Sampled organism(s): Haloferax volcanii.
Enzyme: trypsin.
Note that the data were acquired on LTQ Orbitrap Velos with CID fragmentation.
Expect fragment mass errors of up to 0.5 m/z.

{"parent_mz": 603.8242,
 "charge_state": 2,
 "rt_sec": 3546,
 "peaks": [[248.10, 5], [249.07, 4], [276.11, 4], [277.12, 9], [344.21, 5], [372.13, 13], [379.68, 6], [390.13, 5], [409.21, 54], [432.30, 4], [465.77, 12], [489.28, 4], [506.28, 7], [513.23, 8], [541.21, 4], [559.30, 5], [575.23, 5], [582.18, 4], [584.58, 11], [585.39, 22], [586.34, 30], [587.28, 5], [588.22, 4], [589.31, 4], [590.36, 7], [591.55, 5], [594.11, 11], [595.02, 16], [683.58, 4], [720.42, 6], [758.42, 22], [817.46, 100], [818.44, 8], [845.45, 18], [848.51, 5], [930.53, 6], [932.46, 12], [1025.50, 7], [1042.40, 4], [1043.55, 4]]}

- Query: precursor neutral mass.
  Result 1205.634 Da; calc: (m/z − 1.00728) × 2.

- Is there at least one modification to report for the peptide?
  Yes, report oxidation on M7.

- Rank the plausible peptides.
  EFLPDVM(ox)IVK
ID confidence: very high, 99%

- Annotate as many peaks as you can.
  277.12: b2
372.13: b3-18
390.13: b3
409.21: y7^2
465.77: y8^2
489.28: y4-17
506.28: y4
595.02: precursor-18^2
720.42: y6
817.46: y7
818.44: y7 M+1
848.51: b7
930.53: y8
1043.55: b9-17